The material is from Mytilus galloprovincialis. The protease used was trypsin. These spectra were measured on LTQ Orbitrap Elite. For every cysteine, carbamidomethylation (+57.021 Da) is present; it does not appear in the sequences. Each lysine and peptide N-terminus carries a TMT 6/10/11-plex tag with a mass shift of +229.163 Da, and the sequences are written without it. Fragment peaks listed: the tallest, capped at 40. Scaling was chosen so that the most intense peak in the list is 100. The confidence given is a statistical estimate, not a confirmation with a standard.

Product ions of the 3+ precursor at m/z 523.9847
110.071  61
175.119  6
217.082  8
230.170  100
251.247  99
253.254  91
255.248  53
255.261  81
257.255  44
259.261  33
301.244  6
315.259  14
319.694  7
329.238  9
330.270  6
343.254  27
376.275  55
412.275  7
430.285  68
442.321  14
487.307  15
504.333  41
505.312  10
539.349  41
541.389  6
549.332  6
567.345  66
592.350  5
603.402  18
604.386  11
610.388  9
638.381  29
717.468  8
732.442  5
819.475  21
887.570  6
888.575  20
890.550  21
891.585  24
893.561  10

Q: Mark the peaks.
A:
110.071  imm H
217.082  int(SE)
230.170  intact tag
315.259  a_1
319.694  b_4^2+
343.254  b_1
376.275  y_1
412.275  b_2-18
430.285  b_2
487.307  y_2-17
504.333  y_2
539.349  a_3
549.332  b_3-18
567.345  b_3
603.402  y_3
610.388  a_4
638.381  b_4
732.442  y_4
819.475  y_5

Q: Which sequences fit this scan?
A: LSHALSEVQK
Posterior probability: 99%

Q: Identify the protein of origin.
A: KH domain-containing, RNA-binding, signal transduction-associated protein 2 (MGAL_10B024109, A0A8B6BSC1), residues 200 to 209; it is shared, with other genes numbering 1.

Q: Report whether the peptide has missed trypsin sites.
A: No missed cleavages.

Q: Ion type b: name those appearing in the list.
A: b1, b2, b3 and b4.